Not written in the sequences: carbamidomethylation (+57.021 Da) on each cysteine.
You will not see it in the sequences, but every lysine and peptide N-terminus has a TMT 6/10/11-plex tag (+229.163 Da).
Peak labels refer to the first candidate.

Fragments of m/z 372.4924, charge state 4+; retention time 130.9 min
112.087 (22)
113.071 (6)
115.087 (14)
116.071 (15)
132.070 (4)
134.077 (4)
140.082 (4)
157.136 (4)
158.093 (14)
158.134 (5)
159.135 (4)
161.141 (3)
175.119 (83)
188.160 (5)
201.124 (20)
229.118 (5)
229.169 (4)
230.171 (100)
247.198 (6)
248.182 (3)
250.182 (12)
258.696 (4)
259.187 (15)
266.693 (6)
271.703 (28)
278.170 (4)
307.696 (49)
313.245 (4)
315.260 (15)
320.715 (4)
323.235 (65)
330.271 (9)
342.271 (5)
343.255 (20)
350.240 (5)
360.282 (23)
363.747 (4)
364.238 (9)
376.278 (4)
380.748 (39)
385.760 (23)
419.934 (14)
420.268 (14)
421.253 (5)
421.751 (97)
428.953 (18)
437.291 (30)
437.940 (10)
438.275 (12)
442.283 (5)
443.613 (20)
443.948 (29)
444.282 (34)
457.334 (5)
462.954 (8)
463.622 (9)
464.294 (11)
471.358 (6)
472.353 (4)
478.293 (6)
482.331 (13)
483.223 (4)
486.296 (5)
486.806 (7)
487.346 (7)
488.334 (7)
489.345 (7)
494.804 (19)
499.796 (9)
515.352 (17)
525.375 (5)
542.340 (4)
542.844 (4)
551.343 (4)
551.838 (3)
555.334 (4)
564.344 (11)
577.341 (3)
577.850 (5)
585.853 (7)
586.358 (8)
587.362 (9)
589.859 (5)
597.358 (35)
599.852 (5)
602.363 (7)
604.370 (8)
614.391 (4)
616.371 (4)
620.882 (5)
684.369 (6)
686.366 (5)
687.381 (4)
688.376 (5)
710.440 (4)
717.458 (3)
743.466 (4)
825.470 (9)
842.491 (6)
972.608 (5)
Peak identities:
175.119: y1 +R
266.693: y2(2+) +K
323.235: y3(2+) +L
380.748: y4(2+) +D
437.291: y5(2+) +I
494.804: y6(2+) +D
343.255: b1 +I
250.182: b2(2+) +R
307.696: b3(2+) +D
364.238: b4(2+) +I
842.491: b5 +D
421.751: b5(2+)
478.293: b6(2+) +L
158.093: y1-NH3
515.352: y2-NH3
743.466: y4-NH3
486.296: y6-NH3(2+)
564.344: y7-NH3(2+)
482.331: b2-NH3
597.358: b3-NH3
710.440: b4-NH3
825.470: b5-NH3
315.260: a1
471.358: a2
201.124: int DI-CO
229.118: int DI
112.087: imm R-NH3
230.171: whole tag
Candidate sequences:
1) IRDIDLKR	confident, 99%
PTMs: only the fixed ones; Calculated monoisotopic mass: 1485.9397 Da; Error: +0.5 ppm; Bonds covered: 7 of 7; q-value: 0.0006; From protein: Serine/arginine-rich splicing factor 5 (Srsf5, O35326); Organism: Mus musculus

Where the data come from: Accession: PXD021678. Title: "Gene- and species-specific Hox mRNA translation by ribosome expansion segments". The sample comes from Mus musculus. The study asks how a stem-loop in the 5' UTR of mouse Hoxa9 mRNA recruits ribosomes through rRNA expansion segment ES9S. RNA-protein complexes were pulled down with 4xS1m-aptamer fusion RNAs (Hoxa9 elements P3 and P4 in C3H/10T1/2 cell lysate; Hoxa9 IRES180 and an unrelated viral IRES in E11.5 embryo lysate) against an aptamer-only control, and quantified by TMT 6plex. Sample conditions: strain: C3H/10T1/2; material: cell lysate; extract: 4xS1m aptamer RNA pulldown, RNase A eluate. The proteins were cleaved with trypsin. Instrument: LTQ Orbitrap Elite (fragmentation by HCD).